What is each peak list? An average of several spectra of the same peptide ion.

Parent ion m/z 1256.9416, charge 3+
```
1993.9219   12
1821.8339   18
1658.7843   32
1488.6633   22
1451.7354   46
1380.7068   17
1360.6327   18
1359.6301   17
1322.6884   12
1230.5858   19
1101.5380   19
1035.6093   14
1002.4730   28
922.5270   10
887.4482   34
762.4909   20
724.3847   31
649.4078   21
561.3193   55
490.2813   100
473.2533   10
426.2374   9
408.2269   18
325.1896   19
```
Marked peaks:
490.2813	y4
561.3193	y5
724.3847	y6
887.4482	y7
1002.4730	y8
1101.5380	y9
1230.5858	y10
1359.6301	y11
1488.6633	y12
1658.7843	y14
1821.8339	y15
1993.9219	y17
649.4078	b6
762.4909	b7
922.5270	b8
1035.6093	b9
1322.6884	b12
1451.7354	b13
473.2533	y4-NH3
325.1896	internal PQV
426.2374	internal PQVT
1360.6327	y11 iso1
Best match: ALLTHLIC(+57.02)LGDDEPQVTAYGLEEEVDYYAPAFR [99%]
Mods: carbamidomethylation on C8
Elemental formula: C170H254N40O55S
Intensity explained: 94%
Backbone bonds with an ion: 18 of 32
Organism: Escherichia coli

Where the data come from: organism=Escherichia coli. Fragmented using HCD.